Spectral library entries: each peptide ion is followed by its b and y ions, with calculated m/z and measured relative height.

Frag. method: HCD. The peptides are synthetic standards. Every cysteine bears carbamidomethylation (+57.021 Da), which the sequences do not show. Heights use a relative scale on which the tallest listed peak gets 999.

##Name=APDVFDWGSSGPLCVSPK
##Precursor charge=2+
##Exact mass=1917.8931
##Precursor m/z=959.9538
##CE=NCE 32
| m/z (Th) | norm. int. | ion |
| ---: | ---: | ---: |
| 147.11 | 90 | y_1+ |
| 169.10 | 140 | b_2+ |
| 244.17 | 450 | y_2+ |
| 284.12 | 999 | b_3+ |
| 331.20 | 549 | y_3+ |
| 383.19 | 589 | b_4+ |
| 430.27 | 140 | y_4+ |
| 530.26 | 160 | b_5+ |
| 590.30 | 260 | y_5+ |
| 637.81 | 10 | y_12++ |
| 645.29 | 370 | b_6+ |
| 703.38 | 20 | y_6+ |
| 800.43 | 170 | y_7+ |
| 831.37 | 100 | b_7+ |
| 857.45 | 330 | y_8+ |
| 888.39 | 60 | b_8+ |
| 924.44 | 50 | y_17++ |
| 944.49 | 280 | y_9+ |
| 975.42 | 30 | b_9+ |
| 1031.52 | 310 | y_10+ |
| 1062.45 | 20 | b_10+ |
| 1088.54 | 929 | y_11+ |
| 1119.47 | 30 | b_11+ |
| 1274.62 | 509 | y_12+ |
| 1329.61 | 30 | b_13+ |
| 1389.65 | 420 | y_13+ |
| 1489.64 | 10 | b_14+ |
| 1536.72 | 350 | y_14+ |
| 1635.78 | 50 | y_15+ |
| 1750.81 | 50 | y_16+ |

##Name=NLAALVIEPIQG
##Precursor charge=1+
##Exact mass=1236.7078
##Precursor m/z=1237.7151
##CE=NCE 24
| m/z (Th) | norm. int. | ion |
| ---: | ---: | ---: |
| 204.10 | 40 | y_2+ |
| 228.13 | 20 | b_2+ |
| 299.17 | 30 | b_3+ |
| 317.18 | 20 | y_3+ |
| 370.21 | 120 | b_4+ |
| 414.23 | 450 | y_4+ |
| 483.29 | 350 | b_5+ |
| 543.28 | 310 | y_5+ |
| 582.36 | 809 | b_6+ |
| 656.36 | 200 | y_6+ |
| 695.45 | 539 | b_7+ |
| 755.43 | 90 | y_7+ |
| 824.49 | 999 | b_8+ |
| 868.51 | 50 | y_8+ |
| 921.54 | 40 | b_9+ |
| 939.55 | 30 | y_9+ |
| 1010.59 | 20 | y_10+ |
| 1034.62 | 130 | b_10+ |
| 1162.68 | 130 | b_11+ |

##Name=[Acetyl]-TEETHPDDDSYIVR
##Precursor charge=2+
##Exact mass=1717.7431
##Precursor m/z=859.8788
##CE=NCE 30
| m/z (Th) | norm. int. | ion |
| ---: | ---: | ---: |
| 175.12 | 120 | y_1+ |
| 273.11 | 20 | b_2+ |
| 274.19 | 20 | y_2+ |
| 387.27 | 20 | y_3+ |
| 402.15 | 110 | b_3+ |
| 503.20 | 90 | b_4+ |
| 540.25 | 50 | y_9++ |
| 550.33 | 10 | y_4+ |
| 608.78 | 110 | y_10++ |
| 637.37 | 170 | y_5+ |
| 640.26 | 130 | b_5+ |
| 659.31 | 40 | y_11++ |
| 723.83 | 10 | y_12++ |
| 752.39 | 80 | y_6+ |
| 788.35 | 20 | y_13++ |
| 852.34 | 20 | b_7+ |
| 867.42 | 110 | y_7+ |
| 982.45 | 70 | y_8+ |
| 1079.50 | 999 | y_9+ |
| 1082.39 | 40 | b_9+ |
| 1216.56 | 90 | y_10+ |
| 1317.61 | 40 | y_11+ |
| 1332.49 | 20 | b_11+ |
| 1446.65 | 10 | y_12+ |

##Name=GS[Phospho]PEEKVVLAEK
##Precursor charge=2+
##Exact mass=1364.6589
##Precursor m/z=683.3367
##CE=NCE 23
| m/z (Th) | norm. int. | ion |
| ---: | ---: | ---: |
| 147.11 | 80 | y_1+ |
| 276.16 | 50 | y_2+ |
| 347.19 | 100 | y_3+ |
| 460.28 | 70 | y_4+ |
| 559.34 | 40 | y_5+ |
| 571.33 | 999 | y_10++ |
| 610.28 | 50 | b_11++ |
| 658.41 | 60 | y_6+ |
| 786.51 | 110 | y_7+ |
| 915.55 | 80 | y_8+ |
| 1019.48 | 30 | b_9+ |
| 1044.59 | 50 | y_9+ |

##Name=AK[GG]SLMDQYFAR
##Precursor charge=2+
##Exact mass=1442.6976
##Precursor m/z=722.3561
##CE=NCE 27
| m/z (Th) | norm. int. | ion |
| ---: | ---: | ---: |
| 175.12 | 70 | y_1+ |
| 246.16 | 40 | y_2+ |
| 314.18 | 210 | b_2+ |
| 393.22 | 70 | y_3+ |
| 401.21 | 70 | b_3+ |
| 556.29 | 90 | y_4+ |
| 645.34 | 40 | b_5+ |
| 684.35 | 110 | y_5+ |
| 686.84 | 140 | y_10++ |
| 799.37 | 170 | y_6+ |
| 930.41 | 310 | y_7+ |
| 1043.50 | 240 | y_8+ |
| 1130.53 | 999 | y_9+ |

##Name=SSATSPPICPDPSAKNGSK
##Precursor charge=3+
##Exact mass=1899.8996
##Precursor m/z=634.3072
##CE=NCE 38
| m/z (Th) | norm. int. | ion |
| ---: | ---: | ---: |
| 147.11 | 80 | y_1+ |
| 175.07 | 230 | b_2+ |
| 234.14 | 40 | y_2+ |
| 246.11 | 80 | b_3+ |
| 291.17 | 100 | y_3+ |
| 347.16 | 60 | b_4+ |
| 394.72 | 270 | y_8++ |
| 405.21 | 260 | y_4+ |
| 434.19 | 10 | b_5+ |
| 500.76 | 60 | y_10++ |
| 533.30 | 110 | y_5+ |
| 580.77 | 140 | y_11++ |
| 604.34 | 120 | y_6+ |
| 637.31 | 10 | y_12++ |
| 685.84 | 160 | y_13++ |
| 691.37 | 140 | y_7+ |
| 734.37 | 699 | y_14++ |
| 777.88 | 20 | y_15++ |
| 788.43 | 999 | y_8+ |
| 903.45 | 70 | y_9+ |
| 907.44 | 40 | y_18++ |
| 1000.51 | 450 | y_10+ |
| 1160.54 | 140 | y_11+ |
| 1273.62 | 30 | y_12+ |
| 1370.67 | 90 | y_13+ |

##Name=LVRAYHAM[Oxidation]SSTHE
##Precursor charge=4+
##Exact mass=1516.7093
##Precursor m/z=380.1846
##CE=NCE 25
| m/z (Th) | norm. int. | ion |
| ---: | ---: | ---: |
| 148.06 | 60 | y_1+ |
| 285.12 | 60 | y_2+ |
| 320.17 | 20 | b_8+++ |
| 370.71 | 80 | b_6++ |
| 386.17 | 60 | y_3+ |
| 389.66 | 20 | y_7++ |
| 406.23 | 80 | b_7++ |
| 435.86 | 130 | y_11+++ |
| 468.88 | 999 | y_12+++ |
| 473.20 | 40 | y_4+ |
| 479.75 | 50 | b_8++ |
| 523.27 | 20 | b_9++ |
| 560.23 | 70 | y_5+ |
| 603.36 | 10 | b_5+ |
| 707.27 | 20 | y_6+ |
| 778.30 | 20 | y_7+ |

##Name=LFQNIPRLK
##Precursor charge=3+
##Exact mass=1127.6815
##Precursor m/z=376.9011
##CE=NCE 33
| m/z (Th) | norm. int. | ion |
| ---: | ---: | ---: |
| 147.11 | 90 | y_1+ |
| 257.18 | 30 | y_4++ |
| 260.20 | 40 | y_2+ |
| 261.16 | 40 | b_2+ |
| 389.22 | 20 | b_3+ |
| 416.30 | 60 | y_3+ |
| 434.77 | 20 | y_7++ |
| 503.26 | 10 | b_4+ |
| 508.31 | 20 | y_8++ |
| 513.35 | 999 | y_4+ |
| 626.43 | 190 | y_5+ |
| 740.48 | 470 | y_6+ |
| 868.54 | 50 | y_7+ |

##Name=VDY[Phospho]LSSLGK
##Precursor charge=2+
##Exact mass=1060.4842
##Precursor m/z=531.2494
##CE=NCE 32
| m/z (Th) | norm. int. | ion |
| ---: | ---: | ---: |
| 147.11 | 80 | y_1+ |
| 204.13 | 250 | y_2+ |
| 215.10 | 200 | b_2+ |
| 317.22 | 120 | y_3+ |
| 404.25 | 170 | y_4+ |
| 458.13 | 300 | b_3+ |
| 481.72 | 100 | y_8++ |
| 491.28 | 380 | y_5+ |
| 571.22 | 40 | b_4+ |
| 604.37 | 270 | y_6+ |
| 847.40 | 490 | y_7+ |
| 858.36 | 20 | b_7+ |
| 962.42 | 999 | y_8+ |

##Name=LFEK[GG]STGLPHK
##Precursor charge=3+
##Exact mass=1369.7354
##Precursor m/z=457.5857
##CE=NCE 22
| m/z (Th) | norm. int. | ion |
| ---: | ---: | ---: |
| 147.11 | 50 | y_1+ |
| 191.12 | 30 | y_3++ |
| 261.16 | 240 | b_2+ |
| 276.17 | 30 | y_5++ |
| 284.17 | 30 | y_2+ |
| 316.67 | 30 | b_4++ |
| 326.69 | 50 | y_6++ |
| 360.19 | 20 | b_5++ |
| 370.21 | 30 | y_7++ |
| 381.22 | 340 | y_3+ |
| 390.20 | 40 | b_3+ |
| 410.71 | 30 | b_6++ |
| 491.28 | 170 | y_8++ |
| 494.31 | 30 | y_4+ |
| 495.77 | 20 | b_8++ |
| 551.33 | 260 | y_5+ |
| 555.80 | 859 | y_9++ |
| 612.82 | 30 | b_10++ |
| 629.33 | 999 | y_10++ |
| 632.34 | 30 | b_4+ |
| 652.38 | 90 | y_6+ |
| 719.37 | 30 | b_5+ |
| 739.41 | 90 | y_7+ |
| 877.44 | 70 | b_7+ |
| 981.55 | 10 | y_8+ |
| 990.53 | 10 | b_8+ |